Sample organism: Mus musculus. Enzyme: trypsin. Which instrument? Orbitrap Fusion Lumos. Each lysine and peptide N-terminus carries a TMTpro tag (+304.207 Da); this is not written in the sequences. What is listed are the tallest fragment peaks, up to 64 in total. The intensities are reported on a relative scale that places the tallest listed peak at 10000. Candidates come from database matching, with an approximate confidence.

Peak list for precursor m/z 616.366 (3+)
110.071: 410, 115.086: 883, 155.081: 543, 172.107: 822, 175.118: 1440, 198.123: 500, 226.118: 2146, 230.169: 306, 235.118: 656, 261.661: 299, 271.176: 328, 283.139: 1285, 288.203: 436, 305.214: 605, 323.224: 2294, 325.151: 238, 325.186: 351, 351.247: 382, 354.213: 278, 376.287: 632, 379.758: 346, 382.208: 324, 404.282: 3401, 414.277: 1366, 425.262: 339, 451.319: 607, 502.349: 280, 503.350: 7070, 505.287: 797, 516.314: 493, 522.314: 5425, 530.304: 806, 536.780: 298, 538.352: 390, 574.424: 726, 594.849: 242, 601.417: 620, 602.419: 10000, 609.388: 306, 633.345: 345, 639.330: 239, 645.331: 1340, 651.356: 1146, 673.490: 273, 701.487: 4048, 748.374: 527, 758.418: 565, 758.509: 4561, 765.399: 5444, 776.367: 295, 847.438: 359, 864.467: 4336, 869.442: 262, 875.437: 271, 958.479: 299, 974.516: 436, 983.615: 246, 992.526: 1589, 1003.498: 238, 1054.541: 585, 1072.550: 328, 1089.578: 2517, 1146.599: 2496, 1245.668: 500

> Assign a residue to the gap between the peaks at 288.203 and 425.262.
The residue matching the gap of 137.059 is histidine (H), residue mass 137.059.

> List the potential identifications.
VVVVGPQVNEPHIR [near certain, 99%]

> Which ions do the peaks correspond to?
ion	m/z
y1	175.118
y2	288.203
y3	425.262
y4	522.314
y4²⁺	261.661
y5	651.356
y6	765.399
y7	864.467
y8	992.526
y9	1089.578
y10	1146.599
y11	1245.668
b1	404.282
b2	503.350
b3	602.419
b4	701.487
b5	758.509
b7	983.615
y2-NH3	271.176
y4-NH3	505.287
y5-H2O	633.345
y6-NH3	748.374
y7-NH3	847.438
y8-H2O	974.516
y9-NH3	1072.550
y9-NH3²⁺	536.780
a1	376.287
a3	574.424
a4	673.490
int GP	155.081
int PQ-CO	198.123
int PQ	226.118
int PH	235.118
int GPQ	283.139
int PQV	325.186
int VGPQ	382.208
imm H	110.071
tag ion	305.214

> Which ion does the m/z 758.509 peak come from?
The signal at m/z 758.509 corresponds to b5, namely the first 5 residues (VVVVG), charge 1+.